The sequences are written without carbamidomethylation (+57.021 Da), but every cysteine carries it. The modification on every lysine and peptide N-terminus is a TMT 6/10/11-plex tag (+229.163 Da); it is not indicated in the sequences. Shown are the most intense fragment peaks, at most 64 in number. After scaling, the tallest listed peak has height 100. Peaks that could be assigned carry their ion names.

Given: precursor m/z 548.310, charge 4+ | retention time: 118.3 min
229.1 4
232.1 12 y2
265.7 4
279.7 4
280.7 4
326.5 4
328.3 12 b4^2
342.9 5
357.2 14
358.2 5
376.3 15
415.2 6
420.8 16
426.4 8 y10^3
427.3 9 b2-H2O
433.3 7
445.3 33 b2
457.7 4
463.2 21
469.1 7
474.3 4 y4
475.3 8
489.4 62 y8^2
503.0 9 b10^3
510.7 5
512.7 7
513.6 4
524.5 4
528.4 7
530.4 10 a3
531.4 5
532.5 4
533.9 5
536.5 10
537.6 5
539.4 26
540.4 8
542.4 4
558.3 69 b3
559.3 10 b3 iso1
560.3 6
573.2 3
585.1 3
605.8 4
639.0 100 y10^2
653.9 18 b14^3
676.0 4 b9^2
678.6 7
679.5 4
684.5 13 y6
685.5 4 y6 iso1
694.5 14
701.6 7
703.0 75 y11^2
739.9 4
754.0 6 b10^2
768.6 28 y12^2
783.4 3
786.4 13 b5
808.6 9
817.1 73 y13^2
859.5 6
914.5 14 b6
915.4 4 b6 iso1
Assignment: QSLPMQWLHRPLLEGR [0.99]
Calculated monoisotopic mass: 2189.2095 Da
Matched intensity: 67%
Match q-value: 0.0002
Species: Homo sapiens
Precursor neutral mass: 2189.211 Da

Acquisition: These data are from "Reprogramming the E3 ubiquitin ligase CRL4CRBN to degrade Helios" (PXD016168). The origin of the sample is Homo sapiens. The sample: run type: fraction series; strain: Jurkat; material: cells; health: T-cell acute lymphoblastic leukemia cell line; time: 4 hours; tmt channels: vehicle (DMSO) x3, ALV1 1 µM, ALV2 1 µM; fraction: 4. The protease used was trypsin. Run on Orbitrap Fusion Lumos, fragmented with CID. Fragment m/z values are accurate only to about 0.5.